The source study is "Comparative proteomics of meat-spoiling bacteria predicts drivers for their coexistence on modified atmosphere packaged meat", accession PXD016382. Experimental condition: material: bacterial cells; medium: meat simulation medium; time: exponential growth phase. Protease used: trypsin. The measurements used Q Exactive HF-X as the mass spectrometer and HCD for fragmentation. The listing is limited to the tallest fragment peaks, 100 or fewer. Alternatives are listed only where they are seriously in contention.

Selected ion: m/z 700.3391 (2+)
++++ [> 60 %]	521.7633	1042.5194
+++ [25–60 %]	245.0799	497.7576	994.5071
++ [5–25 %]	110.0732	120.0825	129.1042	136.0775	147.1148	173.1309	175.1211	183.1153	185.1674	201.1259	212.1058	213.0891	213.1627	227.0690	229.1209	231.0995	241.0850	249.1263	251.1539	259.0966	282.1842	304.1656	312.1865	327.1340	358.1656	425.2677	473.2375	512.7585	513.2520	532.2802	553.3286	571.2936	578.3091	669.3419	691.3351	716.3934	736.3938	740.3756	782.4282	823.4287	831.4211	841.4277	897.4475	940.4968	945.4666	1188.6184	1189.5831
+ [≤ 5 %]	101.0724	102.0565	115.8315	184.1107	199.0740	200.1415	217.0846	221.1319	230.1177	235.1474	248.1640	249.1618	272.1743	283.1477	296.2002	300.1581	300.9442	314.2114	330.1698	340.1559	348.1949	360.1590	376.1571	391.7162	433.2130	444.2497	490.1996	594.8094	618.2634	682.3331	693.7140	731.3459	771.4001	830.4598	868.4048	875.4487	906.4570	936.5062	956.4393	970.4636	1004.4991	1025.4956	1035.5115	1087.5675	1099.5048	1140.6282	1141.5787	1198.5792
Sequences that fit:
  EEFPDLHVEER - high, 99%
PTMs: none; Formula: C61H90N16O22; Precursor error: +15.8 ppm; Matched intensity: 27%; Bond coverage: 9 of 10; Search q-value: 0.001; Residues whose order the peaks leave open: none
Explained peaks:
m/z 175.1211: y1
m/z 304.1656: y2
m/z 433.2130: y3
m/z 532.2802: y4
m/z 669.3419: y5
m/z 782.4282: y6
m/z 391.7162: y6++
m/z 897.4475: y7
m/z 994.5071: y8
m/z 497.7576: y8++
m/z 1141.5787: y9
m/z 571.2936: y9++
m/z 259.0966: b2
m/z 241.0850: b2-H2O
m/z 102.0565: a1
m/z 231.0995: a2
m/z 691.3351: precursor-H2O++
m/z 340.1559: int. VEE-H2O
m/z 358.1656: int. VEE
m/z 360.1590: int. FPD
m/z 110.0732: Imm-H
m/z 120.0825: Imm-F
Likely co-fragmented peptide: LVTFVTGEEHIR (2+), giving b2 213.1627, b3 314.2114, y3 425.2677, y6 740.3756, y7 841.4277, y8 940.4968, y9 1087.5675, y10 1188.6184